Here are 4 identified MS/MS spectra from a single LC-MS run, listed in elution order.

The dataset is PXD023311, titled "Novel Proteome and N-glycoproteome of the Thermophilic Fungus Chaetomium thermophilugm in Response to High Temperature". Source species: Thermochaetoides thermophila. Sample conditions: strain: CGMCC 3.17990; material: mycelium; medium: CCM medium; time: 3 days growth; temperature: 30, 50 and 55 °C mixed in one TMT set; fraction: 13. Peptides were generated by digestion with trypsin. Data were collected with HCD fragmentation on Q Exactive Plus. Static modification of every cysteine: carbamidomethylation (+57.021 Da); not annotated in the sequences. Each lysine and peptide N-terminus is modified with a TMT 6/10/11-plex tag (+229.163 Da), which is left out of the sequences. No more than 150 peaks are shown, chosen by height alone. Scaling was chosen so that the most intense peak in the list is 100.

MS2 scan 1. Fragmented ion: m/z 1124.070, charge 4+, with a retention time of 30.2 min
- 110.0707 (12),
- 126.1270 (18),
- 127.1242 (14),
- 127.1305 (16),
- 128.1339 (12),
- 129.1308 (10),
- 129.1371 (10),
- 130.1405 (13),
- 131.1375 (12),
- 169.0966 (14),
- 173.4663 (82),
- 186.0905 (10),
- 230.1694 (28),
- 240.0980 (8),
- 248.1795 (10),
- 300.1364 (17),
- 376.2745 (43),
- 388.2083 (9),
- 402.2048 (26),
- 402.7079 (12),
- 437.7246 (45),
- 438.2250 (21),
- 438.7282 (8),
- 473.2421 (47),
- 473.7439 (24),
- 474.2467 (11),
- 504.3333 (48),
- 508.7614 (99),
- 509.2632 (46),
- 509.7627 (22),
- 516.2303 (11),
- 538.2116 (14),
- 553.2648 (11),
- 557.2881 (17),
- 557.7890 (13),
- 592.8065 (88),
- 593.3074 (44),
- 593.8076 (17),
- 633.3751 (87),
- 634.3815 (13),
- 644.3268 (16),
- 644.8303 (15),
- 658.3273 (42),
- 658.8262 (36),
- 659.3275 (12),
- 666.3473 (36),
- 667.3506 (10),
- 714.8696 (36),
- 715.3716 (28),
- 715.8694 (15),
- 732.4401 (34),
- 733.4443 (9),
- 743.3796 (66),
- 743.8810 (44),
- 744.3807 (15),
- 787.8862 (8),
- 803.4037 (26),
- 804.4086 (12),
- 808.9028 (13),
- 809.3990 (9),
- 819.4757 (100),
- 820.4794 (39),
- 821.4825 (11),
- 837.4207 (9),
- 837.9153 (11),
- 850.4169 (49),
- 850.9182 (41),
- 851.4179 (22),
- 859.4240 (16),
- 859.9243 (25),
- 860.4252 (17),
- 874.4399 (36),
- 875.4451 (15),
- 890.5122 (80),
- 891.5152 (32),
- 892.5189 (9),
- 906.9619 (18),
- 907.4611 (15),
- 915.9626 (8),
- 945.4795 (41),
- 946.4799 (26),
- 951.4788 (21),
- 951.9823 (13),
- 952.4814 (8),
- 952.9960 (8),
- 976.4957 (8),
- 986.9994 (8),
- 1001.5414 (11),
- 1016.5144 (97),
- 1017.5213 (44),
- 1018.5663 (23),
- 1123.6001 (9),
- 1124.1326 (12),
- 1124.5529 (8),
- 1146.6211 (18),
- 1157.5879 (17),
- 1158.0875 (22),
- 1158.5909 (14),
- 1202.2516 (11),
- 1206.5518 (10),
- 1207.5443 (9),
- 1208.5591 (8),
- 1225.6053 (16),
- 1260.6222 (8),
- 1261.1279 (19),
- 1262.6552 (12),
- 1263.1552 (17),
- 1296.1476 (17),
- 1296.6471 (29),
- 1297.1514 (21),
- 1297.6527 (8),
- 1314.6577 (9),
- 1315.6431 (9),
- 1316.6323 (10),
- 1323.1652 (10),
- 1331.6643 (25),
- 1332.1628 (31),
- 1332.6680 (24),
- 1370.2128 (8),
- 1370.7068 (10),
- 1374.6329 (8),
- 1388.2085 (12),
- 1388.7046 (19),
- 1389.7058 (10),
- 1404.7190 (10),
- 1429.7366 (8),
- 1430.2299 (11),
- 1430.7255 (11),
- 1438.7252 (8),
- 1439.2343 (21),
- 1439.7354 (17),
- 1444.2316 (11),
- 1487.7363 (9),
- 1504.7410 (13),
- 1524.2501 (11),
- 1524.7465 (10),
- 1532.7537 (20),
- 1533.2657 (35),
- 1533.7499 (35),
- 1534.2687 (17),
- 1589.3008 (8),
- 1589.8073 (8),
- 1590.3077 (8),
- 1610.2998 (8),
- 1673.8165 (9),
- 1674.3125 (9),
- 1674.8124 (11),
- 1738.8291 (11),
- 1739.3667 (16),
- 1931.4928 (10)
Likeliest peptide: CYLHAAAPAMLGMTLAAANRPITNFSDEEQQASVEQK with an M+1 precursor
Confidence: 0.99
Marked peaks:
110.07 → H immonium
126.13 → tag reporter
127.12 → tag reporter
127.13 → tag reporter
128.13 → tag reporter
129.13 → tag reporter
129.14 → tag reporter
130.14 → tag reporter
131.14 → tag reporter
169.10 → int(AP)
230.17 → whole tag
300.14 → int(PAM)
376.27 → y1
402.20 → b4^2
402.71 → b4^2 13C
437.72 → b5^2
438.23 → b5^2 13C
438.73 → b5^2 13C2
473.24 → b6^2
473.74 → b6^2 13C
474.25 → b6^2 13C2
504.33 → y2
508.76 → b7^2
509.26 → b7^2 13C
509.76 → b7^2 13C2
553.26 → b2
557.29 → b8^2
557.79 → b8^2 13C
592.81 → b9^2
593.31 → b9^2 13C
593.81 → b9^2 13C2
633.38 → y3
634.38 → y3 13C
658.33 → b10^2
658.83 → b10^2 13C
659.33 → b10^2 13C2
666.35 → b3
667.35 → b3 13C
714.87 → b11^2
715.37 → b11^2 13C
715.87 → b11^2 13C2
732.44 → y4
733.44 → y4 13C
743.38 → b12^2
743.88 → b12^2 13C
744.38 → b12^2 13C2
803.40 → b4
804.41 → b4 13C
808.90 → b13^2
809.40 → b13^2 13C
819.48 → y5
820.48 → y5 13C
821.48 → y5 13C2
850.42 → b14-H2O^2
850.92 → b14-H2O^2 13C
851.42 → b14-H2O^2 13C2
859.42 → b14^2
859.92 → b14^2 13C
860.43 → b14^2 13C2
874.44 → b5
875.45 → b5 13C
890.51 → y6
891.52 → y6 13C
892.52 → y6 13C2
906.96 → b15-H2O^2
907.46 → b15-H2O^2 13C
915.96 → b15^2
945.48 → b6
946.48 → b6 13C
951.48 → b16^2
951.98 → b16^2 13C
952.48 → b16^2 13C2
987.00 → b17^2
1001.54 → y7-NH3
1016.51 → b7
1017.52 → b7 13C
1018.57 → y7
1146.62 → y8
1157.59 → b20^2
1158.09 → b20^2 13C
1158.59 → b20^2 13C2
1260.62 → y20^2
1261.13 → y20^2 13C
1262.66 → b22^2
1263.16 → b22^2 13C
1296.15 → y21^2
1296.65 → y21^2 13C
1297.15 → y21^2 13C2
1297.65 → y21^2 13C3
1315.64 → b10
1323.17 → y22-NH3^2
1331.66 → y22^2
1332.16 → y22^2 13C
1332.67 → y22^2 13C2
1370.21 → b24^2
1370.71 → b24^2 13C
1388.21 → y23^2
1388.70 → y23^2 13C
1404.72 → y10
1429.74 → y24-H2O^2
1430.23 → y24-H2O^2 13C
1430.73 → y24-H2O^2 13C2
1438.73 → y24^2
1439.23 → y24^2 13C
1439.74 → y24^2 13C2
1524.25 → y26-NH3^2
1524.75 → y26-NH3^2 13C
1532.75 → y26^2
1533.27 → y26^2 13C
1589.30 → y27^2
1589.81 → y27^2 13C
1590.31 → y27^2 13C2
1673.82 → b29^2
1674.31 → b29^2 13C
1674.81 → b29^2 13C2

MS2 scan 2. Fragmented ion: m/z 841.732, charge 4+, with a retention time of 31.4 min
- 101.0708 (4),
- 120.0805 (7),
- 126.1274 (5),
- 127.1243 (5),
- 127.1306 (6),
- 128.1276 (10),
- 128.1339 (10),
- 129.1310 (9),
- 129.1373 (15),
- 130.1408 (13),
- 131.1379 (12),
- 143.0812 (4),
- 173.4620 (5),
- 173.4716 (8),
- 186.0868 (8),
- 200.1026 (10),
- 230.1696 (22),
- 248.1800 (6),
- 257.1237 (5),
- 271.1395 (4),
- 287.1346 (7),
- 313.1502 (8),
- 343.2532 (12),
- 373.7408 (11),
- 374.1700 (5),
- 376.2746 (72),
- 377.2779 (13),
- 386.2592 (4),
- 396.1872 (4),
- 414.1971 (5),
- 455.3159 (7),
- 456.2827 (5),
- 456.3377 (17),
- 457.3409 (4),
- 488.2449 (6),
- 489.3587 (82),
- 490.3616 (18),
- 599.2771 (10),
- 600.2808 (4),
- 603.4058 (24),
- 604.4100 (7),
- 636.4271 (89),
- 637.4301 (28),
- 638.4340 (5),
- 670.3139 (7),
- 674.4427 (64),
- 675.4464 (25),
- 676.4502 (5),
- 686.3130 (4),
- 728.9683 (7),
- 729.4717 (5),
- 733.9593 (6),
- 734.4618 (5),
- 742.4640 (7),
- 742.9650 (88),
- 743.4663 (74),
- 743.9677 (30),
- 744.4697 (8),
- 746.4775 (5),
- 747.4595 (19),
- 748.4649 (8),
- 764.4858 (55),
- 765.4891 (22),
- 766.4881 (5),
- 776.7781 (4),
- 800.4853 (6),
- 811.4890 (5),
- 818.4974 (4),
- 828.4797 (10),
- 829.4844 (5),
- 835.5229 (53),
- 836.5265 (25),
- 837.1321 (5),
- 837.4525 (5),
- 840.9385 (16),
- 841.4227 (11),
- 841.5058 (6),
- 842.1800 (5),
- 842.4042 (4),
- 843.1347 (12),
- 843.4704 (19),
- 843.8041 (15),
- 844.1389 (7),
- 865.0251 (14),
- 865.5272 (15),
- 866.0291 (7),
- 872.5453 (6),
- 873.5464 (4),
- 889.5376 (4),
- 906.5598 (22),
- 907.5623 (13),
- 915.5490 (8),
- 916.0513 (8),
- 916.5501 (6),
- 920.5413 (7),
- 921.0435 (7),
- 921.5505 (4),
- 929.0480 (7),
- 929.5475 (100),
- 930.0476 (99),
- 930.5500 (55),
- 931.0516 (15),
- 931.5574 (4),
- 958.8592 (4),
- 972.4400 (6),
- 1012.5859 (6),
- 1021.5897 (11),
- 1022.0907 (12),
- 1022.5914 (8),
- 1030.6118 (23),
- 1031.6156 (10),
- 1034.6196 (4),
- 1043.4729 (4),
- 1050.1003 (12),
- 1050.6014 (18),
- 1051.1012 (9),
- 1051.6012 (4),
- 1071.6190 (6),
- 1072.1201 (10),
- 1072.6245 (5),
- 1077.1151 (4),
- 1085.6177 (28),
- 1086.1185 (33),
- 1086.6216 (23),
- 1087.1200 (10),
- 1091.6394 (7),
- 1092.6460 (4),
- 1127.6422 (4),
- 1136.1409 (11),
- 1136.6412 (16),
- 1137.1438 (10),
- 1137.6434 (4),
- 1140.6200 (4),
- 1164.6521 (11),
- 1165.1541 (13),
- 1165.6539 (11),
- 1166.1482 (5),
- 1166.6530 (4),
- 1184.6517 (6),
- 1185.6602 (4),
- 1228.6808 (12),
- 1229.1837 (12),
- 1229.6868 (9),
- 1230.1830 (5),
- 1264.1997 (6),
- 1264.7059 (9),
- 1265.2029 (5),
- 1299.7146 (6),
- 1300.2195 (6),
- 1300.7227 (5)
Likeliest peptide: LIFAPTGTPKPFEPSGATGQAAQFLK with an M+2 precursor
Confidence: 0.99
Marked peaks:
101.07 → Q immonium
120.08 → F immonium
126.13 → tag reporter
127.12 → tag reporter
127.13 → tag reporter
128.13 → tag reporter
128.13 → tag reporter
129.13 → tag reporter
129.14 → tag reporter
130.14 → tag reporter
131.14 → tag reporter
143.08 → int(AA)
186.09 → int(GQ)
200.10 → int(QA)
230.17 → whole tag
257.12 → int(GQA)
271.14 → int(QAA)
287.13 → int(TGQ)
313.15 → int(PSGA)
343.25 → b1
374.17 → int(PFE)
376.27 → y1
377.28 → y1 13C
414.20 → int(PSGAT)
455.32 → int(PK)
456.34 → b2
457.34 → b2 13C
489.36 → y2
490.36 → y2 13C
603.41 → b3
604.41 → b3 13C
636.43 → y3
637.43 → y3 13C
638.43 → y3 13C2
674.44 → b4
675.45 → b4 13C
676.45 → b4 13C2
733.96 → b10-H2O^2
734.46 → b10-H2O^2 13C
742.97 → b10^2
743.47 → b10^2 13C
743.97 → b10^2 13C2
744.47 → b10^2 13C3
746.48 → y4-H2O
747.46 → y4-NH3
748.46 → y4-NH3 13C
764.49 → y4
765.49 → y4 13C
766.49 → y4 13C2
811.49 → int(PTGTPK)
818.50 → y5-NH3
828.48 → int(PKPFE)
829.48 → int(PKPFE) 13C
835.52 → y5
836.53 → y5 13C
865.03 → b12^2
865.53 → b12^2 13C
866.03 → b12^2 13C2
872.55 → b6
873.55 → b6 13C
889.54 → y6-NH3
906.56 → y6
907.56 → y6 13C
920.54 → b13-H2O^2
921.04 → b13-H2O^2 13C
921.55 → b13-H2O^2 13C2
1021.59 → b15^2
1022.09 → b15^2 13C
1022.59 → b15^2 13C2
1030.61 → b8
1031.62 → b8 13C
1034.62 → y7
1050.10 → b16^2
1050.60 → b16^2 13C
1051.10 → b16^2 13C2
1051.60 → b16^2 13C3
1085.62 → b17^2
1086.12 → b17^2 13C
1086.62 → b17^2 13C2
1087.12 → b17^2 13C3
1091.64 → y8
1092.65 → y8 13C
1136.14 → b18^2
1136.64 → b18^2 13C
1137.14 → b18^2 13C2
1137.64 → b18^2 13C3
1164.65 → b19^2
1165.15 → b19^2 13C
1165.65 → b19^2 13C2
1166.15 → b19^2 13C3
1228.68 → b20^2
1229.18 → b20^2 13C
1229.69 → b20^2 13C2
1230.18 → b20^2 13C3
1264.20 → b21^2
1264.71 → b21^2 13C
1265.20 → b21^2 13C2
1299.71 → b22^2
1300.22 → b22^2 13C
1300.72 → b22^2 13C2

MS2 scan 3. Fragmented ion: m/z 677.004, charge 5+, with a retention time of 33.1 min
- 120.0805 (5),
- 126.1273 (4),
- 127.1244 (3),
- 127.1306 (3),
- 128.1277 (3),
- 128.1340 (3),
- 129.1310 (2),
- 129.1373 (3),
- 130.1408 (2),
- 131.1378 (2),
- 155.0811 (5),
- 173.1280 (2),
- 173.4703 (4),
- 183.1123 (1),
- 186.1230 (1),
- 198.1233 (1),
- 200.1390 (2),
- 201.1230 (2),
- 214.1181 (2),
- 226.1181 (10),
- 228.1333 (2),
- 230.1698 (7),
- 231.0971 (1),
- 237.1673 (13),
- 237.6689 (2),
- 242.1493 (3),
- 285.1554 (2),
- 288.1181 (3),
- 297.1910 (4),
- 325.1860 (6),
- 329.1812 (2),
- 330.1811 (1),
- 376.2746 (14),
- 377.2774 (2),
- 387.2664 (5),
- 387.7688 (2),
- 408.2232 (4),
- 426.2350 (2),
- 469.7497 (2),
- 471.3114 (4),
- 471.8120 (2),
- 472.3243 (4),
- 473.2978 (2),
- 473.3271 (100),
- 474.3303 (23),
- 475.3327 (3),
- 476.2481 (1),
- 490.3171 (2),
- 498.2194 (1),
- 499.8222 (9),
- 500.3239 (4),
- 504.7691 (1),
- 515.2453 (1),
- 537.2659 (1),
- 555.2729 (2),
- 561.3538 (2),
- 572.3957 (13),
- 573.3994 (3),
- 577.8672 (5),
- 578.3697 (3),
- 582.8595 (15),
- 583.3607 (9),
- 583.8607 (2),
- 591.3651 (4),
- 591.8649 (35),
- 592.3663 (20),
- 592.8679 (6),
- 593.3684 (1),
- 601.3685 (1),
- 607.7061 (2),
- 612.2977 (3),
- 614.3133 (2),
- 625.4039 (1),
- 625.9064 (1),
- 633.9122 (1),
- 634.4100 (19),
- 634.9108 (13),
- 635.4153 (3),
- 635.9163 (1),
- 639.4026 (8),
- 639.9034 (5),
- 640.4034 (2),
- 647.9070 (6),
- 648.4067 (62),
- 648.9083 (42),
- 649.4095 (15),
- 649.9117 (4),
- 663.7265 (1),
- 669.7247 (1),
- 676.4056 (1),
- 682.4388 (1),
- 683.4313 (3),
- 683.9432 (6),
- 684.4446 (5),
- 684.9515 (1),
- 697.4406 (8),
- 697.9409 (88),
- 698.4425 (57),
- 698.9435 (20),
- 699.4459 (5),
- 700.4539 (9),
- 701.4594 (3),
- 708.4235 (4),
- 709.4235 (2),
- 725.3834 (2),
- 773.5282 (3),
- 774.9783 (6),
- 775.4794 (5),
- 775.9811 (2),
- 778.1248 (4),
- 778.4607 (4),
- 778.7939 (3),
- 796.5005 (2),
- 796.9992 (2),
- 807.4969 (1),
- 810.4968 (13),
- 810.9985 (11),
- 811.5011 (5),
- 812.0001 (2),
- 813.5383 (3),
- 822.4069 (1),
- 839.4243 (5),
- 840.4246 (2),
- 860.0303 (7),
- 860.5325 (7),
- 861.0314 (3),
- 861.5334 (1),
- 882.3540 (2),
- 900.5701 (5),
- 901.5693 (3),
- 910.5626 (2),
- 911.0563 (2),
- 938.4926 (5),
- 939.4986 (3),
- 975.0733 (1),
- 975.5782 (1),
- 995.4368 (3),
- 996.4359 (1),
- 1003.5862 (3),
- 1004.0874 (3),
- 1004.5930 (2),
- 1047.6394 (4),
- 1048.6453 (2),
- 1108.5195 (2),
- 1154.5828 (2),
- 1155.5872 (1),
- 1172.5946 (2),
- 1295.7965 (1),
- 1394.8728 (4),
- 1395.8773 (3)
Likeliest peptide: SVKPAGPSLVPGAVTEGLNVFSLQVPK with an M+2 precursor
Confidence: 0.95
Alternatives: SVKPAGPSLVPGAVTEGLN[+0.9840]VFSLQVPK with an M+1 precursor (0.05)
Marked peaks (best match):
120.08 → F immonium
126.13 → tag reporter
127.12 → tag reporter
127.13 → tag reporter
128.13 → tag reporter
128.13 → tag reporter
129.13 → tag reporter
129.14 → tag reporter
130.14 → tag reporter
131.14 → tag reporter
155.08 → int(GP)
173.13 → int(SL-CO)
183.11 → int(SL-H2O)
186.12 → int(NV-CO)
200.14 → int(LN-CO)
201.12 → int(SL)
214.12 → int(NV)
226.12 → int(PAG)
228.13 → int(LN)
230.17 → whole tag
231.10 → int(TE)
237.17 → y2^2
237.67 → y2^2 13C
242.15 → int(LQ)
285.16 → int(GLN)
288.12 → int(TEG)
325.19 → int(QVP)
329.18 → int(SLQ)
376.27 → y1
377.28 → y1 13C
387.27 → b3^2
387.77 → b3^2 13C
426.24 → int(PGAVT)
471.31 → b5^2
471.81 → b5^2 13C
473.33 → y2
474.33 → y2 13C
475.33 → y2 13C2
476.25 → int(FSLQ)
499.82 → b6^2
500.32 → b6^2 13C
555.27 → int(PGAVTE)
572.40 → y3
573.40 → y3 13C
582.86 → b8-H2O^2
583.36 → b8-H2O^2 13C
583.86 → b8-H2O^2 13C2
591.86 → b8^2
592.37 → b8^2 13C
592.87 → b8^2 13C2
593.37 → b8^2 13C3
639.40 → b9-H2O^2
639.90 → b9-H2O^2 13C
640.40 → b9-H2O^2 13C2
648.41 → b9^2
648.91 → b9^2 13C
649.41 → b9^2 13C2
649.91 → b9^2 13C3
682.44 → y4-H2O
683.43 → y4-NH3
697.94 → b10^2
698.44 → b10^2 13C
698.94 → b10^2 13C2
699.45 → b10^2 13C3
700.45 → y4
701.46 → y4 13C
773.53 → b3
774.98 → b12^2
775.48 → b12^2 13C
775.98 → b12^2 13C2
810.50 → b13^2
811.00 → b13^2 13C
811.50 → b13^2 13C2
812.00 → b13^2 13C3
813.54 → y5
860.03 → b14^2
860.53 → b14^2 13C
861.03 → b14^2 13C2
861.53 → b14^2 13C3
900.57 → y6
901.57 → y6 13C
910.56 → b15^2
911.06 → b15^2 13C
975.07 → b16^2
975.58 → b16^2 13C
1003.59 → b17^2
1004.09 → b17^2 13C
1004.59 → b17^2 13C2
1047.64 → y7
1048.65 → y7 13C
1295.80 → b9
1394.87 → b10
1395.88 → b10 13C

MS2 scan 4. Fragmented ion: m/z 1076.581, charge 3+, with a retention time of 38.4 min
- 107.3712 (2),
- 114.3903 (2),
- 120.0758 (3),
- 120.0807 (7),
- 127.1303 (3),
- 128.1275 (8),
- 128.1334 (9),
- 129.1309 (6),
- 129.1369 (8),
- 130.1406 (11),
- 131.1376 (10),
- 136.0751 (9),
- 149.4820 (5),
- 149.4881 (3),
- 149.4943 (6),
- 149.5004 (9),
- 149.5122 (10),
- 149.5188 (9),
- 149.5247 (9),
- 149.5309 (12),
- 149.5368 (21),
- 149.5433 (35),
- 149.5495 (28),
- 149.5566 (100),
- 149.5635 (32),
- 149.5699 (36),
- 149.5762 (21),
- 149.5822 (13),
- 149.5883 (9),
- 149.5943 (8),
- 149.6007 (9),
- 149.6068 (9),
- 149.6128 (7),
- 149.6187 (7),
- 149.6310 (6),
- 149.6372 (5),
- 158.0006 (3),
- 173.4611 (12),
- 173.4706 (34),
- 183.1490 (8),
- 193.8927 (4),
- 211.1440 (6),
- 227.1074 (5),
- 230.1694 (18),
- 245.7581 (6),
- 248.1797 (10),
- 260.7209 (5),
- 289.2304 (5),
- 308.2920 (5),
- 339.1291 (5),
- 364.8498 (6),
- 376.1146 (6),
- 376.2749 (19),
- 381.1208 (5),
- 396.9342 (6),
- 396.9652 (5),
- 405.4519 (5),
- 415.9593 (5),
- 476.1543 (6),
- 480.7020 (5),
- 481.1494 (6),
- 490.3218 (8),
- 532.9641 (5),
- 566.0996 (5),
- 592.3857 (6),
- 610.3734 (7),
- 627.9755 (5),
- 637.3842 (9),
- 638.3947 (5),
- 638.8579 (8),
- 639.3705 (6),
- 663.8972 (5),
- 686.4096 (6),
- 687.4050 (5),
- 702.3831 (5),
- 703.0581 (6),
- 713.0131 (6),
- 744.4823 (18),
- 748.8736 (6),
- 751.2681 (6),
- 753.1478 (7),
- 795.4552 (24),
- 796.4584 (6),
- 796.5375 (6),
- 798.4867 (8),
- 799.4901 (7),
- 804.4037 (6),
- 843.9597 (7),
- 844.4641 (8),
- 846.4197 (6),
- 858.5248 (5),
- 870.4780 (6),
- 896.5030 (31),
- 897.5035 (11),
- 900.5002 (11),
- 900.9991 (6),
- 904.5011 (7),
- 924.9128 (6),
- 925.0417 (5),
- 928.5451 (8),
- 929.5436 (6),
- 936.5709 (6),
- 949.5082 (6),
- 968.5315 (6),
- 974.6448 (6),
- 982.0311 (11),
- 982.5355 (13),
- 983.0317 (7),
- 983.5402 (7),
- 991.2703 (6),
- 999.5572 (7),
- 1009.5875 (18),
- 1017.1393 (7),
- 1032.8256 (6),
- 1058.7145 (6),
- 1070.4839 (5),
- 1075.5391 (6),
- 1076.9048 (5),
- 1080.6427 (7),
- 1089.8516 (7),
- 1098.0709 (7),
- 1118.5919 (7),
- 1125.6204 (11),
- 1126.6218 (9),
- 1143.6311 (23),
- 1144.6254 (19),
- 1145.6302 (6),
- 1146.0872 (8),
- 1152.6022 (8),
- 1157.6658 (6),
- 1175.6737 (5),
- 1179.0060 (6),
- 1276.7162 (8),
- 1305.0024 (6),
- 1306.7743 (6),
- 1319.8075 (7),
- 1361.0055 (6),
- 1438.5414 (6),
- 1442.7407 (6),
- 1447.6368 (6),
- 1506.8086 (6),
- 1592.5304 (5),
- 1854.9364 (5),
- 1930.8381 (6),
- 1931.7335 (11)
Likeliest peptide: VM[+15.9949]PLIEAGSPLAQWTETFLTGTFNK with an M+2 precursor
Confidence: 0.90
Marked peaks:
120.08 → F immonium
127.13 → tag reporter
128.13 → tag reporter
128.13 → tag reporter
129.13 → tag reporter
129.14 → tag reporter
130.14 → tag reporter
131.14 → tag reporter
230.17 → whole tag
376.27 → y1
490.32 → y2
637.38 → y3
686.41 → b4
795.46 → y5
796.46 → y5 13C
896.50 → y6
897.50 → y6 13C
928.55 → b6
929.54 → b6 13C
1009.59 → y7
1125.62 → b9-H2O
1126.62 → b9-H2O 13C
1143.63 → b9
1144.63 → b9 13C
1145.63 → b9 13C2
1854.94 → y14-H2O